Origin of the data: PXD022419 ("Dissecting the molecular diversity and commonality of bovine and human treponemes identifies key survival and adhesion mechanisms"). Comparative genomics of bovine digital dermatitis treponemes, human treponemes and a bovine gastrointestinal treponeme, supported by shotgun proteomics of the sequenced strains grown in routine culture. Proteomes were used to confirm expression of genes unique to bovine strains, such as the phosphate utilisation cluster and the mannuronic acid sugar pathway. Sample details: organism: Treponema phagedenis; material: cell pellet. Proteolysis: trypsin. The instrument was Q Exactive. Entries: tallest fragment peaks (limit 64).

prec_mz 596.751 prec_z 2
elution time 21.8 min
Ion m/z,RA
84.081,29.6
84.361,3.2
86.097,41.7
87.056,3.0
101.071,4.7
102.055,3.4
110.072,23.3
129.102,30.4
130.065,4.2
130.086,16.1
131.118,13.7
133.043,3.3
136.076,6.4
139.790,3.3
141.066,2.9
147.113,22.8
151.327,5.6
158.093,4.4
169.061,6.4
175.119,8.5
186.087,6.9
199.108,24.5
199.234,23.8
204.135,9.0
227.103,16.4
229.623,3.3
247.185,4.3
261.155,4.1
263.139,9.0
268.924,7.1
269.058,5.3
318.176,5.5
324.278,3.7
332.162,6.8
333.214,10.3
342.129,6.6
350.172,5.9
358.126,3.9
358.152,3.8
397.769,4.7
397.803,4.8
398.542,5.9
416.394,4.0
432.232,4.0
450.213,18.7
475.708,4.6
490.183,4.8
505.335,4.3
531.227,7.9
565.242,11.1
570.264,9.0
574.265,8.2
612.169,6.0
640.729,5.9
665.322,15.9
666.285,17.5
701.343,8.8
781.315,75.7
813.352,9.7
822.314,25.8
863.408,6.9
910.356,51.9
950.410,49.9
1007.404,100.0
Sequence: ANPEDTDSMGR, 99%
PTMs: none | Molecular formula: C45H73N15O21S | Theoretical neutral mass: 1191.4826 Da | Intensity explained: 36% | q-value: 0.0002 | Order taken from the database: A1-N2, S8-G10
Annotation: 87.056 is imm. N | 102.055 is imm. E | 158.093 is a_2 | 169.061 is b_2-17 | 175.119 is y_1 | 186.087 is b_2 | 342.129 is int PED | 450.213 is y_4 | 565.242 is y_5 | 666.285 is y_6 | 781.315 is y_7 | 910.356 is y_8 | 1007.404 is y_9